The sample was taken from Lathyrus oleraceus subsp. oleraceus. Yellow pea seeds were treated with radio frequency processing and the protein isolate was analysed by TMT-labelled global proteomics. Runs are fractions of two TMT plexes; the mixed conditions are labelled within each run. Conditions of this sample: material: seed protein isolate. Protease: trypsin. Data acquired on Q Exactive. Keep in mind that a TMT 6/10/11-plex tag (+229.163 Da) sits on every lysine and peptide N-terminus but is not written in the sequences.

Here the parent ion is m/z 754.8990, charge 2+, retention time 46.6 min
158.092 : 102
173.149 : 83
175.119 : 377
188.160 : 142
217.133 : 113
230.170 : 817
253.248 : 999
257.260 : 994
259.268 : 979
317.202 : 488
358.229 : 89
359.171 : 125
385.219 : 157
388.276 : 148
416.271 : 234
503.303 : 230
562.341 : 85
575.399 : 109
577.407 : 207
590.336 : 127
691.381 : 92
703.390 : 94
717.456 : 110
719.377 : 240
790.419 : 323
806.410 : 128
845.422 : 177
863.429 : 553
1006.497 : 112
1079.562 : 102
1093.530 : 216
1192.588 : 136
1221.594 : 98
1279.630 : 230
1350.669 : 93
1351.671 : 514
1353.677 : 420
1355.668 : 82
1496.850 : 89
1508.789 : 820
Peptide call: SVSSESGPFNLR
Assignment confidence: 0.99
Lower-ranked matches: none found
Mods: only the fixed ones
Precursor mass error: +0.1 ppm
Explained intensity: 52%
Neutral mass: 1507.783 Da
Fragment annotation:
mz,ion
158.092,y1-NH3
175.119,y1
230.170,whole tag
317.202,b1
359.171,int PFN
385.219,y3-NH3
388.276,a2
416.271,b2
503.303,b3
562.341,a4
590.336,b4
691.381,a5
703.390,y6
719.377,b5
790.419,y7
806.410,b6
845.422,b7-H2O
863.429,b7
1006.497,y9
1093.530,y10
1192.588,y11
1221.594,b10
1508.789,p